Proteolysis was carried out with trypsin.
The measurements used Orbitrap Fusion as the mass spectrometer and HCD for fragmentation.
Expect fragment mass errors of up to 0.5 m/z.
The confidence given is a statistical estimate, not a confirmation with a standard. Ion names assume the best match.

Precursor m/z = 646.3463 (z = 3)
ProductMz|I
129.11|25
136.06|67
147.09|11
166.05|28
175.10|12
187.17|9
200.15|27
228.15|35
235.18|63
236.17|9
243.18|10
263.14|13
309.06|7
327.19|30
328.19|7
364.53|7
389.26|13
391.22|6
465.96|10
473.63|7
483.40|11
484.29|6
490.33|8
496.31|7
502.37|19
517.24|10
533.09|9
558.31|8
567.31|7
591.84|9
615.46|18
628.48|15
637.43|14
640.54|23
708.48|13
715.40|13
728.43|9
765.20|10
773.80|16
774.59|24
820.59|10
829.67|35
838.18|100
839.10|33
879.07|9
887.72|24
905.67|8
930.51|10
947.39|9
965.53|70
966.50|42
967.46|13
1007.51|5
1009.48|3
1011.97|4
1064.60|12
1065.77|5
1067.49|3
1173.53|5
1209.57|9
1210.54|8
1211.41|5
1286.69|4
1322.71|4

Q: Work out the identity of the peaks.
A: 838.18 = y14^2 | 136.06 = imm Y | 235.18 = a2 | 129.11 = y1-18 | 887.72 = y15^2 | 640.54 = prec-18^3 | 502.37 = y4 | 615.46 = y5 | 773.80 = y13^2 | 389.26 = y3 | 263.14 = b2 | 708.48 = y12^2 | 147.09 = y1 | 930.51 = y8 | 465.96 = y8^2 | 1209.57 = b10 | 728.43 = y6 | 1210.54 = b10 iso1 | 391.22 = b3 | 1007.51 = b8 | 1322.71 = b11

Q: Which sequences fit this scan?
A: YVQMREEASDLLLNKK
Confidence: 99%

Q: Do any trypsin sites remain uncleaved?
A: 2 missed: after R5 and K15.